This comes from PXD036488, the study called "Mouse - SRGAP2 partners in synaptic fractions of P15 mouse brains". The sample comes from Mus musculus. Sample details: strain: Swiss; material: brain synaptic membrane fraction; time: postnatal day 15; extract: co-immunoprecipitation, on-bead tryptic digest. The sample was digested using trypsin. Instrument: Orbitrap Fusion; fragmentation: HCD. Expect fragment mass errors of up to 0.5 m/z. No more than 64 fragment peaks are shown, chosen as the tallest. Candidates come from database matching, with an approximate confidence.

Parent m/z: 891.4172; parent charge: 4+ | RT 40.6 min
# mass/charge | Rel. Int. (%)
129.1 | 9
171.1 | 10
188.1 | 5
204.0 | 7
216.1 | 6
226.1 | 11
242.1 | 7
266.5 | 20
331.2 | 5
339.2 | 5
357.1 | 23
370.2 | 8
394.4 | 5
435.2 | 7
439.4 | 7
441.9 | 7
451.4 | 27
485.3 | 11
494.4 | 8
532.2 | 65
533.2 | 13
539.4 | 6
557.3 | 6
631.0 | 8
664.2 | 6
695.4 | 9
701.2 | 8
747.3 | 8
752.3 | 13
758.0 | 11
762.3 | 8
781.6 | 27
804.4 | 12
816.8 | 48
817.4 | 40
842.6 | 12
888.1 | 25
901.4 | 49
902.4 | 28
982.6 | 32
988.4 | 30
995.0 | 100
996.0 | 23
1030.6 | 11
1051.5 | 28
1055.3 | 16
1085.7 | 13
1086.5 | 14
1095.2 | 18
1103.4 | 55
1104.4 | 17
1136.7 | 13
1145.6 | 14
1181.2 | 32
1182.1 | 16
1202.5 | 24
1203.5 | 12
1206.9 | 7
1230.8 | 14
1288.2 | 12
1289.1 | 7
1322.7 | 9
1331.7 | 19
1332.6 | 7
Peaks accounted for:
mz,ion
435.2,y3 +PYR
532.2,y4 +P
266.5,y4^2
747.3,y6 +SQ
804.4,y7 +G
901.4,y8 +P
451.4,y8^2
988.4,y9 +S
1103.4,y10 +D
1202.5,y11 +V
216.1,b2 +KS
331.2,b3 +D
631.0,b12^2
695.4,b13^2 +E
816.8,b16^2 +GDA
995.0,b20^2
1051.5,b21^2 +L
1095.2,b22^2 +S
1181.2,b24^2 +TA
1230.8,b25^2 +V
1288.2,b26^2 +D
1331.7,b27^2 +S
888.1,b27^3
370.2,b4-H2O
701.2,b7-NH3
1136.7,b23-H2O^2
1322.7,b27-H2O^2
188.1,a2
781.6,b15^2 or b24-H2O^3
1145.6,b23^2 or y34^3
533.2,y4 isotope
902.4,y8 isotope
1104.4,y10 isotope
1203.5,y11 isotope
Peptide call: KSDGENSRTVSVEGDAPGSDLSTAVDSPGSQPPYR (99%)
Modifications: none
Molecular formula: C146H232N44O60
Theoretical neutral mass: 3561.6455 Da
Matched intensity: 68%
From protein: IQ motif and Sec7 domain 2 (Iqsec2, A0A9L6KDT1)
Protein positions: 289-323
Measured neutral mass: 3561.640 Da
Order taken from the database: K1-S2, G4-V12, G14-A16, P17-D20, T23-A24, S30-Q31, P33-R35